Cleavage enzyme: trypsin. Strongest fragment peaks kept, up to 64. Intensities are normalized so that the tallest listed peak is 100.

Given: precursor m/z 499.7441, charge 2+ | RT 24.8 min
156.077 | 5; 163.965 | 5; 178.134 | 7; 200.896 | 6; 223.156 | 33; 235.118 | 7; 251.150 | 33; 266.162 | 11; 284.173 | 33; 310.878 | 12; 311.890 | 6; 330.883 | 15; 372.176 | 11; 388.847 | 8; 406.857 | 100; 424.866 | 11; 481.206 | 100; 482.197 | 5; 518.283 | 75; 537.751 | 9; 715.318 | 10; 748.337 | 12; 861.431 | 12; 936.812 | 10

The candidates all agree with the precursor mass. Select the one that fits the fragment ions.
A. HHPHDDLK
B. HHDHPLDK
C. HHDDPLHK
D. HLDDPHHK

It is D, HLDDPHHK.

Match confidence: near certain, 99%
Assigned peaks: 223.156 -> a2 | 235.118 -> int PH | 251.150 -> b2 | 266.162 -> y2-18 | 284.173 -> y2 | 481.206 -> b4 | 518.283 -> y4 | 715.318 -> b6 | 748.337 -> y6 | 861.431 -> y7